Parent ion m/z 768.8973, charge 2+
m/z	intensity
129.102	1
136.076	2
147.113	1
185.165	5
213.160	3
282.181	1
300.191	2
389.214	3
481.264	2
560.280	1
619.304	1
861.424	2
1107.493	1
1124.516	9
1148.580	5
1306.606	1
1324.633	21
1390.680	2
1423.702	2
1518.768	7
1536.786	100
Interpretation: LVSIGAEEIVDGNAK and a sodium ion in place of a proton (+21.982 Da), position not fixed by the fragments (confidence 40%)
Neutral mass: 1535.780 Da
Ions assigned:
1536.786	p
1324.633	y13
1124.516	y11
1148.580	b11
185.165	a2
389.214	y4
213.160	b2
300.191	b3
1423.702	y14
1390.680	b14
1107.493	y11-NH3
129.102	y1-H2O
282.181	b3-H2O
147.113	y1
619.304	y12²⁺

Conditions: Sample origin: Homo sapiens. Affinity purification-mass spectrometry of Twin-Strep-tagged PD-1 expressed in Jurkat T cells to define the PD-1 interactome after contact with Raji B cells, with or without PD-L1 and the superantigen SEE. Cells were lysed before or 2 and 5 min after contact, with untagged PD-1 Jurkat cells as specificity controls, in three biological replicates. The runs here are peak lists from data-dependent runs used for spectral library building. Experimental condition: strain: Jurkat T cells with Raji B cells; material: cell lysate; extract: Strep-Tactin affinity purification of PD-1 complexes. Digested with trypsin. MS/MS acquired on Orbitrap Fusion Lumos. The software merged each recognised isotope cluster into one peak at charge 1.